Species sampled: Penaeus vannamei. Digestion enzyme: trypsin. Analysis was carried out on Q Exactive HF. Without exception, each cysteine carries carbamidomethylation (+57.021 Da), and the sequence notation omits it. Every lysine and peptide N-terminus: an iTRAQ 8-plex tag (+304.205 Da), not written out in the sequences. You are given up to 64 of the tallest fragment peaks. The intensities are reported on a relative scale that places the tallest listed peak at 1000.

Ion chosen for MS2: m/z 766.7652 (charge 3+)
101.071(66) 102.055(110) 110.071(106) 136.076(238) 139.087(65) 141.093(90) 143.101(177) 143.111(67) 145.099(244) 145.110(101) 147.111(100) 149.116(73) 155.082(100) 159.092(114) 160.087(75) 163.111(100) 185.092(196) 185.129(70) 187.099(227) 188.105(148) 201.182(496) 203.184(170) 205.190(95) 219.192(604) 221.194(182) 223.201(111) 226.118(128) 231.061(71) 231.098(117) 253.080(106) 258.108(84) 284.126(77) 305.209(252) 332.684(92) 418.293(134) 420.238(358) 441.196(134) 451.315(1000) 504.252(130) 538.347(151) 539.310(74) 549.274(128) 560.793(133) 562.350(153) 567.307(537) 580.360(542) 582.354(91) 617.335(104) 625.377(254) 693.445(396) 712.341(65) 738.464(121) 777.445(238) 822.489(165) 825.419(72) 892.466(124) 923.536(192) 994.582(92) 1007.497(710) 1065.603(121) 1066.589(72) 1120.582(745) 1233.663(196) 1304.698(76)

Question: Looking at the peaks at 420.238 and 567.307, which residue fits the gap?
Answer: Gap of 147.069 observed, consistent with residue mass 147.068 for phenylalanine (F).

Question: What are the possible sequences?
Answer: DFPLN(+0.98)DLLAATELEK (0.99)

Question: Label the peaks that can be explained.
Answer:
451.32  y1
1120.58  b7
1007.50  b6
580.36  y2
567.31  b2
693.45  y3
420.24  b1
777.45  b4
1233.66  b8
923.54  y5
822.49  y4
562.35  y2-H2O
441.20  int. PLN(+0.98)D
892.47  b5
1065.60  y7
231.10  int. TE
102.06  imm E
994.58  y6
1304.70  b9
539.31  a2
231.06  int. N(+0.98)D
185.13  int. LA

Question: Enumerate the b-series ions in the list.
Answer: b1, b2, b4, b5, b6, b7, b8 and b9.

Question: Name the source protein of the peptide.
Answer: Dynein heavy chain, cytoplasmic (C7M84_025389, A0A3R7PSP3), residues 335 to 349.

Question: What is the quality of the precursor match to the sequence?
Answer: Expected m/z 766.7611; deviation +5.3 ppm.